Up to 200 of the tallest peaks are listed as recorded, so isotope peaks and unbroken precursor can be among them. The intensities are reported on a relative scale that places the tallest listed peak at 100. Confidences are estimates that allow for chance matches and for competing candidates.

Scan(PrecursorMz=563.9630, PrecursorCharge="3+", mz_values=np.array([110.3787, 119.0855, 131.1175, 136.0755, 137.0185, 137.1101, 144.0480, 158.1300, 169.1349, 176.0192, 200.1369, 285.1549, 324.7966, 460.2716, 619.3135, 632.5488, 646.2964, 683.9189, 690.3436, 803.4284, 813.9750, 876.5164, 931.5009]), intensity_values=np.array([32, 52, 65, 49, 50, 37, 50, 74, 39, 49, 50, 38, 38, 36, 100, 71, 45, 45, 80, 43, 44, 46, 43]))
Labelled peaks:
y6 619.3135
b5 646.2964
y7 690.3436
y8 803.4284
y9 931.5009
Suggested sequence: LC[Carbamidomethyl]PQFLQLASANTAR (90%)
Elemental formula: C73H120N22O22S | Monoisotopic mass: 1688.8668 Da | Precursor mass error: +0.2 ppm | Cleavages seen: 5 of 14 | From protein: STAM-binding protein (STAMBP, O95630) | Position in protein: 263-277 | Observed mass: 1688.867 Da

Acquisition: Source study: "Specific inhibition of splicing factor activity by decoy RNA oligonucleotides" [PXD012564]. The sample was prepared from Homo sapiens. The sample: strain: HEK293; material: nuclear extract; extract: biotinylated RNA oligonucleotide pull-down. Digestion: trypsin. Mass spectrometer used: Q Exactive. Charge deconvolution was applied to those fragments whose charge was readable.